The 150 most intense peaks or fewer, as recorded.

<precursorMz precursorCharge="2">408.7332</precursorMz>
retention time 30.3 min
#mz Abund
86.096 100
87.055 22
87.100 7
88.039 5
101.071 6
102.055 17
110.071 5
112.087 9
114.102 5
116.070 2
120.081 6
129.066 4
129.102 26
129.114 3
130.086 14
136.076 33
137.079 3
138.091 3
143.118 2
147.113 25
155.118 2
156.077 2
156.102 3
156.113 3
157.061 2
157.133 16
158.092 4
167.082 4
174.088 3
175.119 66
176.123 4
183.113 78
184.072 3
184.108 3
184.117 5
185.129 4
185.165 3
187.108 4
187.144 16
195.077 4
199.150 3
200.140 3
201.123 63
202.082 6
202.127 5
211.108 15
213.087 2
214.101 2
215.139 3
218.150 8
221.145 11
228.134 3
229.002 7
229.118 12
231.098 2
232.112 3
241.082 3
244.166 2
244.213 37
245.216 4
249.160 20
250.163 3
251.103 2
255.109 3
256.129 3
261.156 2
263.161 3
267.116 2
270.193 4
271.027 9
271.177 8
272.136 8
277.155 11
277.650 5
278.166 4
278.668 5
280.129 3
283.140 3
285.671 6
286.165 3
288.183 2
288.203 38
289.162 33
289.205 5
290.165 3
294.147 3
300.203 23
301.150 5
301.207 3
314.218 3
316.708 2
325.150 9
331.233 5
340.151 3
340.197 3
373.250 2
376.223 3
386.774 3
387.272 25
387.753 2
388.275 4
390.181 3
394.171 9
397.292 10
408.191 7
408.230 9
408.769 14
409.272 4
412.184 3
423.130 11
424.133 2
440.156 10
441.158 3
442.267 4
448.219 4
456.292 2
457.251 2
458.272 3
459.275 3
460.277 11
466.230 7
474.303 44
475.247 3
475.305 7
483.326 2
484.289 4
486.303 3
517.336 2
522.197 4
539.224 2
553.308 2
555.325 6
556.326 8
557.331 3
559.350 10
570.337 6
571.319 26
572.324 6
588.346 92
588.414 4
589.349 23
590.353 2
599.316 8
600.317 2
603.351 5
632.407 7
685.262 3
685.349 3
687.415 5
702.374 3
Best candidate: EVNSVIR
Estimated confidence: 99%
Also possible: none
PTMs: none
Matched intensity: 47%
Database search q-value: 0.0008
Protein: Nucleolar protein 56 (EHI_122740, C4M5N2)
Residues: 111-117
Precursor neutral mass: 815.452 Da
Identified fragments:
- 86.096: L/I immonium
- 87.055: N immonium
- 87.100: L/I immonium iso1
- 102.055: a1
- 112.087: R-17 immonium
- 129.114: R immonium
- 158.092: y1-17
- 174.088: internal NS-28
- 175.119: y1
- 176.123: y1 iso1
- 184.072: internal NS-18
- 187.108: internal SV
- 201.123: a2
- 202.082: internal NS
- 202.127: a2 iso1
- 211.108: b2-18
- 229.118: b2
- 270.193: y2-18
- 271.177: y2-17
- 283.140: internal VNS-18
- 285.671: y5-18^2
- 286.165: y5-17^2
- 288.203: y2
- 289.205: y2 iso1
- 301.150: internal VNS
- 325.150: b3-18
- 387.272: y3
- 388.275: y3 iso1
- 412.184: b4-18
- 456.292: y4-18
- 474.303: y4
- 475.305: y4 iso1
- 570.337: y5-18
- 571.319: y5-17
- 572.324: y5-17 iso1
- 588.346: y5
- 589.349: y5 iso1
- 590.353: y5 iso2
- 687.415: y6

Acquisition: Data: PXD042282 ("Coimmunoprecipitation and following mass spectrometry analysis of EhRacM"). Source species: Entamoeba histolytica HM-1:IMSS. The sample: strain: HM-1:IMSS; material: trophozoites; genotype: empty vector (pEhEx-HA mock); treatment: DSP crosslinking; medium: BIS medium; extract: anti-HA co-immunoprecipitation eluate. Protease for the digest: trypsin. Spectra were acquired on Orbitrap Fusion Lumos.